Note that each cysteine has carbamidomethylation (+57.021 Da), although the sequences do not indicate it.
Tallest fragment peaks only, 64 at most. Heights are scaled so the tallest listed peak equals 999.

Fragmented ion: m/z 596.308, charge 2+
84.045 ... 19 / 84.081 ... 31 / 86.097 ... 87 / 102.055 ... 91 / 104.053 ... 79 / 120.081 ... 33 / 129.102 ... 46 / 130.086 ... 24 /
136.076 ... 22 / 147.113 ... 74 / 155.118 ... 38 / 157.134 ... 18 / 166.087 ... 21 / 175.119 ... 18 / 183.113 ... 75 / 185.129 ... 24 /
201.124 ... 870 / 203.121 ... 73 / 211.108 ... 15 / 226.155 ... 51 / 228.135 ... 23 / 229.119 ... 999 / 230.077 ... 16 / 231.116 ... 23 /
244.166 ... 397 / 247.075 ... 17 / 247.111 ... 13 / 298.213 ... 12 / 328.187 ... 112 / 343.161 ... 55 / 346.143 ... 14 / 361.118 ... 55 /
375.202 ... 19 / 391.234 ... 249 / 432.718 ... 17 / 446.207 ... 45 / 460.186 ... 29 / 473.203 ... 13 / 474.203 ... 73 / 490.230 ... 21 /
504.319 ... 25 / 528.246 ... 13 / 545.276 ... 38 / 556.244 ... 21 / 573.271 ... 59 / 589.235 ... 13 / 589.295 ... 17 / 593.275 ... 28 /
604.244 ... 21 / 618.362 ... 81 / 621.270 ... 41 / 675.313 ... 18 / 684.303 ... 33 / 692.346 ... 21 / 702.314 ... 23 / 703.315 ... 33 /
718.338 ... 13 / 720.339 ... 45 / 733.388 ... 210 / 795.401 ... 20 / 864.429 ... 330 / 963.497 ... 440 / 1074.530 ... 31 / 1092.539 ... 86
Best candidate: VEVMDNIFPK - very strong, 99%
PTMs: none
Calculated monoisotopic mass: 1190.6005 Da
Share of listed intensity explained: 87%
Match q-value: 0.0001
Protein match: Sll0735 protein (sll0735, P74630)
Residues: 511-520
Organism: Synechocystis sp.
Measured neutral mass: 1190.601 Da
Residues whose order the peaks leave open: none
Labelled peaks: {"84.05": "E-H2O immonium", "84.08": "K-NH3 immonium", "86.10": "L/I immonium", "102.06": "E immonium", "104.05": "M immonium", "120.08": "F immonium", "129.10": "y(1)-H2O", "130.09": "y(1)-NH3", "147.11": "y(1)", "201.12": "a(2)", "203.12": "internal-VM-CO", "211.11": "b(2)-H2O", "226.16": "y(2)-H2O", "228.14": "internal-NI", "229.12": "b(2)", "230.08": "internal-DN", "231.12": "internal-VM", "244.17": "y(2)", "247.08": "internal-MD", "328.19": "b(3)", "343.16": "internal-DNI", "346.14": "internal-VMD", "361.12": "internal-MDN", "375.20": "internal-NIF", "391.23": "y(3)", "432.72": "y(7)^2+", "460.19": "internal-VMDN", "474.20": "internal-MDNI", "490.23": "internal-DNIF", "504.32": "y(4)", "556.24": "b(5)-H2O", "618.36": "y(5)", "733.39": "y(6)", "864.43": "y(7)", "963.50": "y(8)", "1074.53": "y(9)-H2O", "1092.54": "y(9)"}

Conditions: The sample material stems from Synechocystis sp. PCC 6803 substr. GT-I. Sample conditions: strain: PCC 6803 substrain GT-I; material: cells; medium: BG-11; setting: turbidostat photobioreactor, artificial day-night light regime, 7% CO2. The proteins were cleaved with trypsin. The instrument in this experiment was Q Exactive HF; ions were fragmented by HCD.